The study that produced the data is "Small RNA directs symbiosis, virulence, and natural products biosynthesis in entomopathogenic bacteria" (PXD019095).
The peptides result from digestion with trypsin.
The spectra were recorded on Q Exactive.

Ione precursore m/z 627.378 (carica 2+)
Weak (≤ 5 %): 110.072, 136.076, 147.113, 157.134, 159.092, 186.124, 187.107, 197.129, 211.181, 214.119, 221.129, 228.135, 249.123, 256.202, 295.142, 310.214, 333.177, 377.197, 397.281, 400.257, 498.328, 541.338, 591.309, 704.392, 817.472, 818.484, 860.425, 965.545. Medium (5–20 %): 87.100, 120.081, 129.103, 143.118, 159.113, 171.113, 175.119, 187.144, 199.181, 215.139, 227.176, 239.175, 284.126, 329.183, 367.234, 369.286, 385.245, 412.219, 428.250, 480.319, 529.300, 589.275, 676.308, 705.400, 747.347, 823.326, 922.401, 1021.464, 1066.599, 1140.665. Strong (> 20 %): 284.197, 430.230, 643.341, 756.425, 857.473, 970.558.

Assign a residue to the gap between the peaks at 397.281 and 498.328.
Between the peaks lies a gap of 101.047, matching threonine (T), for which the residue mass is 101.048.

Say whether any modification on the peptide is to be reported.
No, there is none to report.

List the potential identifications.
1) IGIITINVPGEK (confidence 0.99)

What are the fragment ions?
129.10 is y1-18, 143.12 is a2, 147.11 is y1, 171.11 is b2, 186.12 is internal-NV-28, 187.14 is internal-IT-28, 197.13 is internal-VP, 199.18 is internal-II-28, 214.12 is internal-NV, 215.14 is internal-IT, 227.18 is internal-II, 228.14 is internal-IN, 256.20 is a3, 284.13 is internal-PGE, 284.20 is b3, 329.18 is internal-TIN, 333.18 is y3, 369.29 is a4, 385.25 is internal-GIIT, 397.28 is b4, 412.22 is y4-18, 428.25 is internal-TINV, 430.23 is y4, 480.32 is b5-18, 498.33 is b5, 529.30 is y5, 643.34 is y6, 756.43 is y7, 857.47 is y8, 970.56 is y9, 1140.67 is y11

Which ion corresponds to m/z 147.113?
The ion y1 gives the peak at m/z 147.113; it corresponds to the last residue (K), charge 1+.

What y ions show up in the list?
y1, y3, y4, y5, y6, y7, y8, y9 and y11.